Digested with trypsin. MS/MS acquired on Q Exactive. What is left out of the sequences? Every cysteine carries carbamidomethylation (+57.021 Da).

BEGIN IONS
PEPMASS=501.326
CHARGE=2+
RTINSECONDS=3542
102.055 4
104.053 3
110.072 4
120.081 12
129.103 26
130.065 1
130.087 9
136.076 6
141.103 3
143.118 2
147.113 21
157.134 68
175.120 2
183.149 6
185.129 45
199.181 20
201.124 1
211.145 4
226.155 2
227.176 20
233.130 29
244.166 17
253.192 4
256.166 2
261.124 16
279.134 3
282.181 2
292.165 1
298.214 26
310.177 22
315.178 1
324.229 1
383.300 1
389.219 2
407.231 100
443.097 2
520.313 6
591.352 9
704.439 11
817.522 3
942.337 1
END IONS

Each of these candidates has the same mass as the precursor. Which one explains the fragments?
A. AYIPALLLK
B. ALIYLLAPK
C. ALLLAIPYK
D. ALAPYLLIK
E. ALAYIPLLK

ALLLAIPYK, choice C. b and y ion matches: 1 for A, 6 for B, 9 for C, 4 for D and 4 for E.

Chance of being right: 99%
Peaks accounted for: y1-H2O at 129.103; y1-NH3 at 130.087; imm Y at 136.076; y1 at 147.113; a2 at 157.134; IP-CO internal at 183.149; b2 at 185.129; LL-CO internal at 199.181; IP internal at 211.145; LL internal at 227.176; PY-CO internal at 233.130; PY internal at 261.124; AIP internal at 282.181; y2-H2O at 292.165; b3 at 298.214; y2 at 310.177; y3-H2O at 389.219; y3 at 407.231; y4 at 520.313; y5 at 591.352; y6 at 704.439; y7 at 817.522